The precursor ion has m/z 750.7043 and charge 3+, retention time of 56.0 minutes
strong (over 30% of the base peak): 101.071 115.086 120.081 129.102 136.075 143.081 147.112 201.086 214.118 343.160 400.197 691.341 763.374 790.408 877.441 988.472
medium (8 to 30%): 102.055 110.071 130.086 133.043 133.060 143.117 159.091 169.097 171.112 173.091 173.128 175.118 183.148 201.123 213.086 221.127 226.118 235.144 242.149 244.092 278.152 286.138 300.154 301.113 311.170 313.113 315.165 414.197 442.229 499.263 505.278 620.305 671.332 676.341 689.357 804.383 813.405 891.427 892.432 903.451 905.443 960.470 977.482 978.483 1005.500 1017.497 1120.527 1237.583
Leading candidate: AAAEVNKEFGLDQSVADNIMK - 0.99
Precursor error: -3.9 ppm
Matched intensity: 66%
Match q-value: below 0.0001
Protein: fumarate hydratase (LOC116294387, A0A6P8HN98)
Observed mass: 2249.091 Da
Peaks accounted for: [(101.071, "Imm-Q"), (102.055, "Imm-E"), (115.086, "a2"), (120.081, "Imm-F"), (129.102, "y1-H2O"), (130.086, "y1-NH3"), (143.081, "b2"), (143.117, "internal-GL-CO"), (147.112, "y1"), (171.112, "internal-GL"), (173.091, "internal-AE-CO"), (201.086, "internal-AE"), (214.118, "b3"), (244.092, "internal-DQ"), (278.152, "y2"), (286.138, "internal-GLD"), (300.154, "internal-AEV"), (301.113, "internal-ADN"), (315.165, "a4"), (343.160, "b4"), (414.197, "internal-AEVN"), (442.229, "b5"), (505.278, "y4"), (620.305, "y5"), (691.341, "y6"), (790.408, "y7"), (813.405, "b8"), (877.441, "y8"), (960.470, "b9"), (988.472, "y9-NH3"), (1005.500, "y9"), (1017.497, "b10"), (1120.527, "y10")]

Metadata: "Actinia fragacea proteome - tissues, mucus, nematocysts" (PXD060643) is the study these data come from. This sample is of Actinia fragacea origin. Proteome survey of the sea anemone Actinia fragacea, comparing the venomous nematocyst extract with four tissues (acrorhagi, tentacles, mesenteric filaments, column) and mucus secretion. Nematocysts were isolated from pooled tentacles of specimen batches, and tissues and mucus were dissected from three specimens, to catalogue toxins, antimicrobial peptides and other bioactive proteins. Conditions of this sample: material: nematocysts; extract: SDT buffer protein extract, trypsin digest. Digestion was done with trypsin. Instrument: Q Exactive HF.